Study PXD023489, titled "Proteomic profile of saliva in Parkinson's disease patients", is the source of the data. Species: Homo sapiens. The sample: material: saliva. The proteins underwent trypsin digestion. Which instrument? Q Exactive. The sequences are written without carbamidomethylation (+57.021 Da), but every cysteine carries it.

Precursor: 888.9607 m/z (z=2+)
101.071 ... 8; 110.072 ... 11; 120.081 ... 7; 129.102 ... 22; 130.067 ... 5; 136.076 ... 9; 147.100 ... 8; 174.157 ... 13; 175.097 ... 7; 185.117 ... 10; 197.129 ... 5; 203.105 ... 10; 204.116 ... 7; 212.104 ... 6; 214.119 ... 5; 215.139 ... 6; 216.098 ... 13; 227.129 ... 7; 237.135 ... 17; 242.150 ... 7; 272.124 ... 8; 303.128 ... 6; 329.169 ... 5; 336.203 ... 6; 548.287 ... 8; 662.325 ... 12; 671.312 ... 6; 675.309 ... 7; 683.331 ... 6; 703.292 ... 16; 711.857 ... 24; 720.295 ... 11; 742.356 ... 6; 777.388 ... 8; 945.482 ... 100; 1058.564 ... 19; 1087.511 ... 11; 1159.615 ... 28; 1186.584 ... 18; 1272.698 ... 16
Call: TTSSQLTLPATQCLAGK [very likely, 90%]
Matched intensity: 48%; Cleavages seen: 7 of 16; Source protein: Immunoglobulin heavy constant alpha 1 (IGHA1, P01876); Species: Homo sapiens; Neutral mass: 1775.907 Da; Stretches of unproven order: S3-Q5, P9-A10, T11-Q12, C13-K17
Fragment assignments: immonium Q (101.071) | y1-H2O (129.102) | b2 (203.105) | int LAG (242.150) | b3-H2O (272.124) | int SSQ (303.128) | y5 (548.287) | y7 (777.388) | y9 (945.482) | y10 (1058.564) | y11 (1159.615) | y12 (1272.698)